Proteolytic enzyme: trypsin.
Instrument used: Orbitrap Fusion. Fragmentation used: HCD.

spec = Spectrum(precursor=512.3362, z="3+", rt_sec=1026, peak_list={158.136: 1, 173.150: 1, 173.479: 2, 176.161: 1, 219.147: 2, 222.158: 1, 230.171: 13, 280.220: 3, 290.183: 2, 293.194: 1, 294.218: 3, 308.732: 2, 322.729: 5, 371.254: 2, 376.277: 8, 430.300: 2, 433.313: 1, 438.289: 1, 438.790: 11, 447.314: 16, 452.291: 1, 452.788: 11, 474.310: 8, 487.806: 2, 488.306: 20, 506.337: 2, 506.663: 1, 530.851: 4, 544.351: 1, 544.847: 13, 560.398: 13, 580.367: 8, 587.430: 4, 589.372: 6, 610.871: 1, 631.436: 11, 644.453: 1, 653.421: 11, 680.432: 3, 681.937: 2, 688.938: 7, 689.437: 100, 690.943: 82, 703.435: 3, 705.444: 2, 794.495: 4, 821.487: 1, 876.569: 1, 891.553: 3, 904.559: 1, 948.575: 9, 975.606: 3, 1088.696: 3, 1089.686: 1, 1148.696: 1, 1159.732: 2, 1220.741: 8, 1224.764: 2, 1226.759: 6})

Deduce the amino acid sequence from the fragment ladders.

Since the precursor at m/z 512.3362 has charge 3+, its neutral mass is 1533.987 Da.

Here is the y series, read from the C-terminus and starting from water plus a proton (19.018):
y1 376.277: +357.259 = K(+229.16)
y2 447.314: +71.037 = A
y3 560.398: +113.084 = L/I
y4 631.436: +71.038 = A
y5 794.495: +163.059 = Y
y6 891.553: +97.058 = P
y7 948.575: +57.022 = G
Delta (MH+ - last y): 586.42 = K(+229.16) with the terminal +229.16

Here is the b series, read from the N-terminus and starting from a proton (1.007):
b1 587.430: +586.423 = K(+229.16) with the terminal +229.16
b2 644.453: +57.023 = G
b4 904.559: +260.106 = a gap that may be L/I + M(+15.99), or P + Y (this step gives no order)
b5 975.606: +71.047 = A
b6 1088.696: +113.090 = L/I
b7 1159.732: +71.036 = A
Taking water and the last b ion from MH+ leaves 357.25 = K(+229.16)

The sequence assigned to this spectrum is [+229.1629]-K[+229.1629]GPYALAK[+229.1629], and its computed mass is 1533.985 Da. Telling L from I takes more than these masses.

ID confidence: high
Fragment matches: 230.17 whole tag | 294.22 b1^2 | 322.73 b2^2 | 371.25 b3^2 | 376.28 y1 | 447.31 y2 | 452.79 b4^2 | 488.31 b5^2 | 506.34 parent-H2O^3 | 506.66 parent-NH3^3 | 544.85 b6^2 | 560.40 y3 | 580.37 b7^2 | 587.43 b1 | 631.44 y4 | 644.45 b2 | 794.50 y5 | 876.57 a4 | 891.55 y6 | 904.56 b4 | 948.58 y7 | 975.61 b5 | 1088.70 b6 | 1159.73 b7